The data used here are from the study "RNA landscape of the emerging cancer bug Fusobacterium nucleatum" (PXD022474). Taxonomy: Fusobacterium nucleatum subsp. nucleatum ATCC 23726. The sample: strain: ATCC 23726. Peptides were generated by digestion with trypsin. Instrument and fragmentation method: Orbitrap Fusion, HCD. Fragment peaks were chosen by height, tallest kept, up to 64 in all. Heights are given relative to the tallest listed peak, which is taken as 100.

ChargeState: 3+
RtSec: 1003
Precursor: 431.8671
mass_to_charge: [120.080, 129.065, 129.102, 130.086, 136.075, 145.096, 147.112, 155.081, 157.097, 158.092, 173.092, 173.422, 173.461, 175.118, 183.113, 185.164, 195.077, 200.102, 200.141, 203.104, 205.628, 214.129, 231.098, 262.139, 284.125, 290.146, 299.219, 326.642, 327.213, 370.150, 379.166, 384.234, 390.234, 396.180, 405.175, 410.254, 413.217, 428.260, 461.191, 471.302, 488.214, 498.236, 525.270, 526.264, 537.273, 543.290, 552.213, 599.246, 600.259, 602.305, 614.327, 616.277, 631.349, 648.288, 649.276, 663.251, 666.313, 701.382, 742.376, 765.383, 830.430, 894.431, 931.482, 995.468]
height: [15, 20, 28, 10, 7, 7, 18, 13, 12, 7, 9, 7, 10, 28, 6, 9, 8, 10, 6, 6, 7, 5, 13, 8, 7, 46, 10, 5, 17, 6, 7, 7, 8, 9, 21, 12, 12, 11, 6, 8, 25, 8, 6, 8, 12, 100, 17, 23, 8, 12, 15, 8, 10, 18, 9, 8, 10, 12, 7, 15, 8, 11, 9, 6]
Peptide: RGLTDAQM[Oxidation]DDR
P(correct): 99%
Elemental formula: C49H84N18O21S | Calculated mass: 1292.5779 Da | Precursor error: +1.2 ppm | Explained intensity: 42% | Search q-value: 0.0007 | From protein: Acetate kinase (ackA, Q8RED7) | Position in protein: 257-267 | Protein's organism: Fusobacterium nucleatum | Order not fixed by the main ion series: R1-G2
Labelled peaks:
158.09 → y1-NH3
175.12 → y1
205.63 → b4-H2O 2+
214.13 → b2
290.15 → y2
299.22 → a3
327.21 → b3
405.18 → y3
410.25 → b4-H2O
428.26 → b4
488.21 → y4-CH4SO
525.27 → b5-H2O
526.26 → b5-NH3
543.29 → b5
552.21 → y4
614.33 → b6
663.25 → y5-NH3
742.38 → b7
Probably co-isolated: VGAATEVEM[Oxidation]KDK [z=3] - y1 147.11, b2 157.10, y2 262.14, y3 390.23, y4 537.27, y5 666.31, y6 765.38, y8 995.47